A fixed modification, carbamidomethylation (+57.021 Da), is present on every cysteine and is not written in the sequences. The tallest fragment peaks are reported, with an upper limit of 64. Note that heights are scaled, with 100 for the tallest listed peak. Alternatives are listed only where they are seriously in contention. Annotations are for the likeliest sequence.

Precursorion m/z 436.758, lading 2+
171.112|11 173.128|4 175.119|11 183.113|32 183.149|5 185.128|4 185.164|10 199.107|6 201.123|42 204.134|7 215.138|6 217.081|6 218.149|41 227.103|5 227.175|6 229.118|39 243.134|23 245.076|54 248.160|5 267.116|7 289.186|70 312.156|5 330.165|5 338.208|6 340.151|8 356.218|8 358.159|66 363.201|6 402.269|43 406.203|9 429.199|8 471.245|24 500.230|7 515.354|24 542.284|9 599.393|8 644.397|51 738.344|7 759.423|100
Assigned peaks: 759.423 [y(7)], 289.186 [y(3)], 358.159 [b(3)], 245.076 [internal DE], 644.397 [y(6)], 402.269 [y(4)], 201.123 [a(2)], 218.149 [y(2)], 229.118 [b(2)], 471.245 [b(4)], 515.354 [y(5)], 243.134 [internal EL], 340.151 [b(3)-H2O], 356.218 [internal ELL], 217.081 [internal DE-CO], 215.138 [internal EL-CO], 338.208 [internal ELL-H2O], 227.175 [internal LL], 330.165 [a(3)], 185.128 [internal LA]
Peptide: IDELLAAK
Reliability: very high, 98%
Lower-ranked matches: none
Chemical formula: C39H69N9O13; Calculated monoisotopic mass: 871.5015 Da; Matched intensity: 79%; Observed mass: 871.501 Da

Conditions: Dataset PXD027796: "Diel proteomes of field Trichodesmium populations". Recorded for this sample: organism: Trichodesmium; material: colonies of mixed morphology; setting: open ocean surface, subtropical Atlantic; extract: SDS protein extract, tryptic digest. Proteolysis: trypsin. These spectra were measured on Q Exactive HF.